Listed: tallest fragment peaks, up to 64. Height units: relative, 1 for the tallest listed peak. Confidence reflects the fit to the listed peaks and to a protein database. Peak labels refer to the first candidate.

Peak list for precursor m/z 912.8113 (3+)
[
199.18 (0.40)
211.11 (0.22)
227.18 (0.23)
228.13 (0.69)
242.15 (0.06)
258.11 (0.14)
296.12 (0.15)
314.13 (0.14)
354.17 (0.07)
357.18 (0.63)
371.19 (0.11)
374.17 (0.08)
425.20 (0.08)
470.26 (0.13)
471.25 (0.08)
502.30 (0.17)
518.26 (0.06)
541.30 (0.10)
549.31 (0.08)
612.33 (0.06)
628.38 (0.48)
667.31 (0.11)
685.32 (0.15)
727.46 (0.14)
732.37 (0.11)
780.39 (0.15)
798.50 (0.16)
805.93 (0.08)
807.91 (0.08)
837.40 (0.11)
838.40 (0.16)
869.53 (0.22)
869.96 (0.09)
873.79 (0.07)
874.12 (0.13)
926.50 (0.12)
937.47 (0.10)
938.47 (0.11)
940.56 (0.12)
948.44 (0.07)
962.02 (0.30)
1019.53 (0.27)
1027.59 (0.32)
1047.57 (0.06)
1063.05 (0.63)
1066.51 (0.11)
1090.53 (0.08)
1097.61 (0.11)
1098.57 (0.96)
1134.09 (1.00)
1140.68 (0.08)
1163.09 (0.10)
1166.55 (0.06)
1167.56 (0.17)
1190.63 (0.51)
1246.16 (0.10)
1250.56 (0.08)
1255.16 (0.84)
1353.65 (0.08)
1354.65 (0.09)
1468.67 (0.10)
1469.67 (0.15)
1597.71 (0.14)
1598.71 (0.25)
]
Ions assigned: 502.30 is y4, 1097.61 is y9, 549.31 is y9^2+, 805.93 is y14^2+, 869.96 is y15^2+, 926.50 is y16^2+, 962.02 is y17^2+, 1019.53 is y18^2+, 1063.05 is y19^2+, 1098.57 is y20^2+, 1134.09 is y21^2+, 1190.63 is y22^2+, 1255.16 is y23^2+, 228.13 is b2, 357.18 is b3, 470.26 is b4, 541.30 is b5, 612.33 is b6, 1246.16 is y23-18^2+, 211.11 is b2-17, 242.15 is internal LQ, 258.11 is internal QE, 371.19 is internal QEL
Peptide: VQELAASDALQLVEGDLRNPDVLDR
Certainty: confident
Close rivals: none found
Theoretical neutral mass: 2735.4090 Da | Mass error: +1.1 ppm | Share of listed intensity explained: 57% | Backbone bonds with an ion: 12 of 24 | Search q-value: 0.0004 | Precursor neutral mass: 2735.412 Da | Order taken from the database: V1-Q2, L12-D16, L17-D21, V22-R25

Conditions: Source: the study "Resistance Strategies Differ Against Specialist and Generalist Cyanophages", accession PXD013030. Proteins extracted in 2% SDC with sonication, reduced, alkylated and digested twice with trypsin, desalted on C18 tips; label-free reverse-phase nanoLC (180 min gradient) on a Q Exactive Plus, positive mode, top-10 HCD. Conditions of this sample: organism: Synechococcus; treatment: cyanophage infection. Proteins were digested with trypsin. Peptide fragmentation: HCD.